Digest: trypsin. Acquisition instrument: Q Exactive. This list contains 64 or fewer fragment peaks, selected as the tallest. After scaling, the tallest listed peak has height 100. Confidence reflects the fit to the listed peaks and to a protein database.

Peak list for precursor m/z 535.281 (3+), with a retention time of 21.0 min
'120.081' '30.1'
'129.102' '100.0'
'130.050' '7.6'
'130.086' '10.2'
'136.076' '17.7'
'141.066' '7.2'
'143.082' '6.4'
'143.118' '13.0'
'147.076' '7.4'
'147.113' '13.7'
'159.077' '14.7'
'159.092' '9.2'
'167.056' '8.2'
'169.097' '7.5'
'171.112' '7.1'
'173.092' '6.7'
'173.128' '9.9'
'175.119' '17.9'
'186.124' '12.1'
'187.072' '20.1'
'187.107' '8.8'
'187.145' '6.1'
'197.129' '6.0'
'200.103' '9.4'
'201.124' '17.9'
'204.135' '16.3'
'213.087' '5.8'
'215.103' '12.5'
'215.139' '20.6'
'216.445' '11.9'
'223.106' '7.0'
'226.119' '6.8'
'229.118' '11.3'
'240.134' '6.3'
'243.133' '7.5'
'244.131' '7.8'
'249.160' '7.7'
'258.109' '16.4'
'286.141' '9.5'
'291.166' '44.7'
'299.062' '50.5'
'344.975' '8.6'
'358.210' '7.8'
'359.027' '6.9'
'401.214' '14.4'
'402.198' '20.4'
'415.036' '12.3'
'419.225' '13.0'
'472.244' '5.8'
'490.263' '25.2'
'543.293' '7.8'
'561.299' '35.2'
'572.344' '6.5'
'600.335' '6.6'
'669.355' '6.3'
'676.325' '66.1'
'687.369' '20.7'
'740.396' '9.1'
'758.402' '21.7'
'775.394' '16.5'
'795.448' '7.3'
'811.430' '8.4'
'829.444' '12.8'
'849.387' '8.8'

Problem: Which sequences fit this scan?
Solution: GTKATLDAAVDAAQSGK
Reliability: 99%

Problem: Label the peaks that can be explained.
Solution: y1-H2O 129.102, y1-NH3 130.086, b2-H2O 141.066, int. AA 143.082, int. AV-CO 143.118, y1 147.113, b2 159.077, int. AV 171.112, int. AT 173.092, y2-H2O 186.124, int. DA 187.072, y2-NH3 187.107, int. TL-CO 187.145, int. TL-H2O 197.129, int. AQ 200.103, int. LD-CO 201.124, y2 204.135, int. VD 215.103, int. TL 215.139, int. LD 229.118, int. DAA 258.109, int. AVD 286.141, y3 291.166, b4 358.210, y4-H2O 401.214, y4-NH3 402.198, y4 419.225, y5 490.263, y6-H2O 543.293, y6 561.299, b6 572.344, b7-H2O 669.355, y7 676.325, b7 687.369, b8-H2O 740.396, b8 758.402, y8 775.394, b9-H2O 811.430, b9 829.444

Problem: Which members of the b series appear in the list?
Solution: b2, b4, b6, b7, b8 and b9.